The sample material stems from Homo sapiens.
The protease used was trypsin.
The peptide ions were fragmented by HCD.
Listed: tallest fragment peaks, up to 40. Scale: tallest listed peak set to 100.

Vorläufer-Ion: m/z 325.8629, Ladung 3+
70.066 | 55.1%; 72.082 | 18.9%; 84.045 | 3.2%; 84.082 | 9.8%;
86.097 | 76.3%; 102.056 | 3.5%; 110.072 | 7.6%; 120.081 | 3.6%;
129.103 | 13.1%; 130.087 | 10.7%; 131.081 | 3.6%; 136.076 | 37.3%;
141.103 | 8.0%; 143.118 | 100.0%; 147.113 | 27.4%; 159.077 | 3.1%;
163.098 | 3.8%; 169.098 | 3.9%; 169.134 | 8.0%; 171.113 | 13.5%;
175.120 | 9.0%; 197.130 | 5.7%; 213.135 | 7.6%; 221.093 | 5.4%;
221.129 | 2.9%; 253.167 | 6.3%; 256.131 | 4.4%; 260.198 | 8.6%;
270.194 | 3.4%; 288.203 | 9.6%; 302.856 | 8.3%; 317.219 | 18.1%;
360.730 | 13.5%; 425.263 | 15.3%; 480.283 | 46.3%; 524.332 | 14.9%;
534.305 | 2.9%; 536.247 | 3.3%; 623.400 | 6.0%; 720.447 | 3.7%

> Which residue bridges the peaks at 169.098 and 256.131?
The separation is 87.033, consistent with serine (S) at residue mass 87.032.

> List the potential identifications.
PASPVVHIR
How sure: firm

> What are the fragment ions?
  70.066 immonium P
  72.082 immonium V
  86.097 immonium L/I
  110.072 immonium H
  131.081 int. AS-CO
  141.103 a(2)
  159.077 int. AS
  169.098 b(2)
  169.134 int. PV-CO
  175.120 y(1)
  197.130 int. PV
  213.135 y(3) 2+
  256.131 b(3)
  270.194 y(2)-H2O
  288.203 y(2)
  360.730 y(6) 2+
  425.263 y(3)
  524.332 y(4)
  623.400 y(5)
  720.447 y(6)

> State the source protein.
Heterogeneous nuclear ribonucleoprotein L (HNRNPL, P14866), residues 99 to 107.

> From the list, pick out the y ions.
y1, y2, y3, y4, y5 and y6.

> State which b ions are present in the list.
b2 and b3.